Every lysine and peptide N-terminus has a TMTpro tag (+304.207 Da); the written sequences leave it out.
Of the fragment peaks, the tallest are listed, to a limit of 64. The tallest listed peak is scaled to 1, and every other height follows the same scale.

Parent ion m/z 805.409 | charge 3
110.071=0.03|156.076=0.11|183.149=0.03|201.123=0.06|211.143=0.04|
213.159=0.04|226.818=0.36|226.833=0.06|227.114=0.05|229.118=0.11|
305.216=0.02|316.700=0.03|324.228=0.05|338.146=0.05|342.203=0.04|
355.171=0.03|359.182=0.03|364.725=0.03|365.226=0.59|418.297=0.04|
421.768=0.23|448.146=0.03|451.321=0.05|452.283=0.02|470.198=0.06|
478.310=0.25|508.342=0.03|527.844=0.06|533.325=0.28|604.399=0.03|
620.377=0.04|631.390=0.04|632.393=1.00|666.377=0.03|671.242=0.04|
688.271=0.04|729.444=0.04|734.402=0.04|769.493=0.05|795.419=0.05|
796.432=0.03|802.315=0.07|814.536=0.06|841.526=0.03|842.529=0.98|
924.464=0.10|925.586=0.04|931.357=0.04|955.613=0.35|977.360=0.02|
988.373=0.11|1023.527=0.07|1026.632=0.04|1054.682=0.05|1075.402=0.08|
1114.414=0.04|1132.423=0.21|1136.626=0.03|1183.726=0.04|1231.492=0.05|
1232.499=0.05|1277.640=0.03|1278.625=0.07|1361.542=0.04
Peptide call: LDVPLLVEVGSGENW[+31.9898]DQAH [about even]; or IDVPLLVEVGSGENW[+31.9898]DQAH [about even]
The I/L forms fit the peaks equally well.
Precursor neutral mass: 2413.205 Da
Ions assigned (first sequence):
110.071 → imm H
156.076 → y1
183.149 → internal-PL-CO
201.123 → internal-VE-CO
211.143 → internal-PL
213.159 → internal-LV
227.114 → y2
229.118 → internal-VE
305.216 → whole tag
324.228 → internal-PLL
338.146 → y3-NH3
342.203 → internal-LVE
355.171 → y3
418.297 → b1
448.146 → internal-NW[+31.9898]D
470.198 → y4
533.325 → b2
604.399 → a3
632.393 → b3
671.242 → y5-NH3
688.271 → y5
729.444 → b4
802.315 → y6
814.536 → a5
842.529 → b5
931.357 → y7
955.613 → b6
988.373 → y8
1054.682 → b7
1075.402 → y9
1114.414 → y10-H2O
1132.423 → y10
1183.726 → b8
1231.492 → y11
1232.499 → y11 iso1

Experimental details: Digestion protease: trypsin. Acquisition was done on Orbitrap Fusion Lumos.